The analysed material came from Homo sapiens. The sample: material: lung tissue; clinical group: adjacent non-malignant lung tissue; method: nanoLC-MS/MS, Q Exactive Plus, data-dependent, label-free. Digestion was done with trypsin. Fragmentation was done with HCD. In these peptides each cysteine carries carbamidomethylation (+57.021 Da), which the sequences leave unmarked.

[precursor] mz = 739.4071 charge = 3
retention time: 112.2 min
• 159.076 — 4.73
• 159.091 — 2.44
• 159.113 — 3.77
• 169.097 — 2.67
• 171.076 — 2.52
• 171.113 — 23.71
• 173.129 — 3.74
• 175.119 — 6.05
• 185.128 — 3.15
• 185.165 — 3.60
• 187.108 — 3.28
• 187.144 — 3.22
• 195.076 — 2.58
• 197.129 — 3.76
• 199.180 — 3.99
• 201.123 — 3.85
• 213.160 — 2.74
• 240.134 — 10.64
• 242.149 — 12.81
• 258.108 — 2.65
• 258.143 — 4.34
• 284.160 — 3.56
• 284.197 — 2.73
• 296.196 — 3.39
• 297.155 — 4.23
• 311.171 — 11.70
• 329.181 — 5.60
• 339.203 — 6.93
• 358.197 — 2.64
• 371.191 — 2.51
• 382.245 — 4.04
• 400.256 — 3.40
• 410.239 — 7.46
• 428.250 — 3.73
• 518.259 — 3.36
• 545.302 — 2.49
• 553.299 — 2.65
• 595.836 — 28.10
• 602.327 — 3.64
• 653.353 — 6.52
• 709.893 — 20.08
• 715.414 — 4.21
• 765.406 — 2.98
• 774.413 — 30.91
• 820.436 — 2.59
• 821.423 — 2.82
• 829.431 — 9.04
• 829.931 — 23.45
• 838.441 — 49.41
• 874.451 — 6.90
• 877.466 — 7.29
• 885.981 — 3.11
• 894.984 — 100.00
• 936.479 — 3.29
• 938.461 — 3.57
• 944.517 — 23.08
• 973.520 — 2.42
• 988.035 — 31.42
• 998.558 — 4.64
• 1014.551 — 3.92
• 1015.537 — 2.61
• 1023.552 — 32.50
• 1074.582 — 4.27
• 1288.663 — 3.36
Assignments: 175.119 y(1) | 595.836 y(10)++ | 653.353 y(11)++ | 709.893 y(12)++ | 774.413 y(13)++ | 838.441 y(14)++ | 894.984 y(15)++ | 944.517 y(16)++ | 988.035 y(17)++ | 1023.552 y(18)++ | 171.113 b(2) | 242.149 b(3) | 329.181 b(4) | 428.250 b(5) | 874.451 y(7)-NH3 | 973.520 y(8)-NH3 | 1288.663 y(11)-NH3 | 765.406 y(13)-H2O++ | 829.431 y(14)-H2O++ | 829.931 y(14)-NH3++ | 885.981 y(15)-H2O++ | 1014.551 y(18)-H2O++ | 311.171 b(4)-H2O | 410.239 b(5)-H2O | 400.256 a(5) | 159.076 int. AS | 159.113 int. SV-CO | 169.097 int. SV-H2O | 173.129 int. VT-CO | 185.128 int. IA | 185.165 int. VL-CO | 187.108 int. SV | 201.123 int. VT | 213.160 int. VL | 240.134 int. ASV-H2O | 258.108 int. QE | 258.143 int. ASV | 371.191 int. LQE
Call: GIASVLQELN[Deamidated]VTVVTSLCRR (confidence 0.99)
Mods: deamidation on N10
Molecular formula: C94H166N28O31S
Error: +0.0 ppm
Bond coverage: 10 of 19
Protein match: Neutrophil elastase (ELANE, P08246)
Position in protein: 164-183
Observed mass: 2215.199 Da